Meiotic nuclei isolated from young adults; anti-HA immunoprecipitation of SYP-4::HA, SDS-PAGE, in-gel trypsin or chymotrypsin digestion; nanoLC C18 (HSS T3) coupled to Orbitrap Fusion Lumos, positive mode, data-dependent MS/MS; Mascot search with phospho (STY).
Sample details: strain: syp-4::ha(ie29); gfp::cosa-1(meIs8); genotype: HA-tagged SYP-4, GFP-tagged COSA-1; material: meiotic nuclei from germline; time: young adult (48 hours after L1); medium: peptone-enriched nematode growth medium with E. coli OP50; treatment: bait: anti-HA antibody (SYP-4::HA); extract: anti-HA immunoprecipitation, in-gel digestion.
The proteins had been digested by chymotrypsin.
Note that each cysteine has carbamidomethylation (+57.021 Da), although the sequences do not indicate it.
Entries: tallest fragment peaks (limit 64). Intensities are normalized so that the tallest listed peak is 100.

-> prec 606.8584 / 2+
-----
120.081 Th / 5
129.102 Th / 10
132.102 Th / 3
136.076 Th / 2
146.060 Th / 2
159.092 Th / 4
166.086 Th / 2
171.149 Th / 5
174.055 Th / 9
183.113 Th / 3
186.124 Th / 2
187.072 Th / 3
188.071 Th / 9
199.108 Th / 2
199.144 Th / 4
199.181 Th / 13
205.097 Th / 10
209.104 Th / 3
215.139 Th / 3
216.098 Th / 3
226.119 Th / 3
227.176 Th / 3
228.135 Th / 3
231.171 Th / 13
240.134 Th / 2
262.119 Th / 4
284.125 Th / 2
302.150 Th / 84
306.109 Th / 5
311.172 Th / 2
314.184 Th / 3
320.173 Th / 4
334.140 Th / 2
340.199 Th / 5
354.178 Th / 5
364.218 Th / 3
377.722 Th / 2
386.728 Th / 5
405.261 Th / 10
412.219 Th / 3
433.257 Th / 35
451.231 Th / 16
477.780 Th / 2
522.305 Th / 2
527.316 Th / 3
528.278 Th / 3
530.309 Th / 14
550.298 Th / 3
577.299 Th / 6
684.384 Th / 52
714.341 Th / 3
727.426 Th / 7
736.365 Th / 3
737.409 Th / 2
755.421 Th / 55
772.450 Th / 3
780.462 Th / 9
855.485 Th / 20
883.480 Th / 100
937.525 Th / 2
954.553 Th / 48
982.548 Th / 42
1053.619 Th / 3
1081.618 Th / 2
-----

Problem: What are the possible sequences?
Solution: RYLPPGAQVVL (99%)

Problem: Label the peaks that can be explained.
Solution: y1 132.10; y2 231.17; y8 780.46; b2 320.17; b3 433.26; b4 530.31; b5^2 314.18; b6 684.38; b7 755.42; b8 883.48; b9 982.55; b10 1081.62; b7-H2O 737.41; a3 405.26; a7 727.43; a8 855.49; a9 954.55; a10 1053.62; internal-VV-CO 171.15; internal-VV 199.14; internal-PGA 226.12; internal-QV 228.14; internal-PGAQ 354.18; internal-PPGAQ 451.23; internal-PPGAQV 550.30; imm(Y) 136.08

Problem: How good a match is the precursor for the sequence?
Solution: The error is -0.3 ppm, given a calculated m/z of 606.8586.

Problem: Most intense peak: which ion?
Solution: m/z 883.480: b8, the first 8 residues (RYLPPGAQ), charge 1+.

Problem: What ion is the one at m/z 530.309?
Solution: It is b4 at m/z 530.309: the first 4 residues (RYLP), charge 1+.